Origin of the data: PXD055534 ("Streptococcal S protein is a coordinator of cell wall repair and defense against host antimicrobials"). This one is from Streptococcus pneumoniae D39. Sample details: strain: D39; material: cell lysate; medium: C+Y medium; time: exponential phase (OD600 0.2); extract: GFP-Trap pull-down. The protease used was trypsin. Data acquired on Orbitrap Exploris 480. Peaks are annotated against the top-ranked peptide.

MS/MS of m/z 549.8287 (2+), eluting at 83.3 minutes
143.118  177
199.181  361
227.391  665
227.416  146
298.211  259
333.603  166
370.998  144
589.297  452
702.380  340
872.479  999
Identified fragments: {"y8": 872.479, "y5": 589.297, "a2": 199.181, "y6": 702.380, "b3": 298.211}
Top hit: IIAVLPTSER
How sure: 0.90
Chemical formula: C49H87N13O15 | Monoisotopic mass: 1097.6445 Da | Mass error: -1.5 ppm | Matched intensity: 65% | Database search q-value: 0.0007 | Organism: Streptococcus pneumoniae | Observed mass: 1097.643 Da | Order not shown by the fragments: P6-R10